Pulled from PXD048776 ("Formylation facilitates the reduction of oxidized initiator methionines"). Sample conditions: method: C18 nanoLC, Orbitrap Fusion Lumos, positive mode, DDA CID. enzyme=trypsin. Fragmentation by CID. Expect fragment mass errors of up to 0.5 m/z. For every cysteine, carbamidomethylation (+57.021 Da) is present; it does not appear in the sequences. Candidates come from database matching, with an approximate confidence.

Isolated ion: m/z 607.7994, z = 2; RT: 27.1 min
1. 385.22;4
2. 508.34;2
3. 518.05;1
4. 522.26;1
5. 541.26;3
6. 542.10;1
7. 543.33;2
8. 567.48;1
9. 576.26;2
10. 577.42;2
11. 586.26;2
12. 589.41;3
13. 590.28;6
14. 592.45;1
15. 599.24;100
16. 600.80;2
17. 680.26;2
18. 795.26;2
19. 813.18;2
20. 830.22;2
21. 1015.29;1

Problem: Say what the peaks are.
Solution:
y(3)	385.22
y(7)	795.26
b(8)	830.22
y(4)	522.26

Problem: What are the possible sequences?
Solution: QAGYDASHPLR
Assignment confidence: near certain

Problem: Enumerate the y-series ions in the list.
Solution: y3, y4 and y7.

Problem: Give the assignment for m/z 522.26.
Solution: The annotation at m/z 522.26 is y(4), which stands for the last 4 residues (HPLR), charge 1+.

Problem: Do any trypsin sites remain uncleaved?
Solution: No, none.